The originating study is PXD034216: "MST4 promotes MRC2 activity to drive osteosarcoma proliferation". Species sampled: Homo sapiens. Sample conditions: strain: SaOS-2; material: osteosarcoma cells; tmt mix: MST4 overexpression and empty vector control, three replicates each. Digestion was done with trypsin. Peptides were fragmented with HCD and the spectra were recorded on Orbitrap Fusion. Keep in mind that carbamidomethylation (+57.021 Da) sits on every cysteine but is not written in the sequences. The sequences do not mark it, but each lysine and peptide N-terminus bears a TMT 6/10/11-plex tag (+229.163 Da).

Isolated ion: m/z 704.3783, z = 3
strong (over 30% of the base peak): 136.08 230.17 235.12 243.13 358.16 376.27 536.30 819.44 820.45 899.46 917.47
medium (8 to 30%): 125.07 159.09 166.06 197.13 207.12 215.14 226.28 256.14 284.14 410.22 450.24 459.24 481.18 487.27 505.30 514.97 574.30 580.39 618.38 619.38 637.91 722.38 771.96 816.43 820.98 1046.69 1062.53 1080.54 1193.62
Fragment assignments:
376.27 → y1 +K
536.30 → y2 +C
722.38 → y3 +W
819.44 → y4 +P
410.22 → y4(2+)
487.27 → b2 +QE
574.30 → b3 +S
816.43 → b5 +EI
917.47 → b6 +T
1080.54 → b7 +Y
1193.62 → b8 +L
899.46 → b6-H2O
1062.53 → b7-H2O
197.13 → int(VP)
215.14 → int(IT)
243.13 → int(EI)
256.14 → int(PW-CO)
284.14 → int(PW)
136.08 → Imm-Y
159.09 → Imm-W
230.17 → intact tag
Shortlist:
1. QESEITYLVPWCK, 99%
Modified residues: only the fixed ones
Backbone bonds with an ion: 10 of 12
Protein match: Protein NipSnap homolog 3A (NIPSNAP3A, Q9UFN0)
Species: Homo sapiens
Order not shown by the fragments: Q1-E2, E4-I5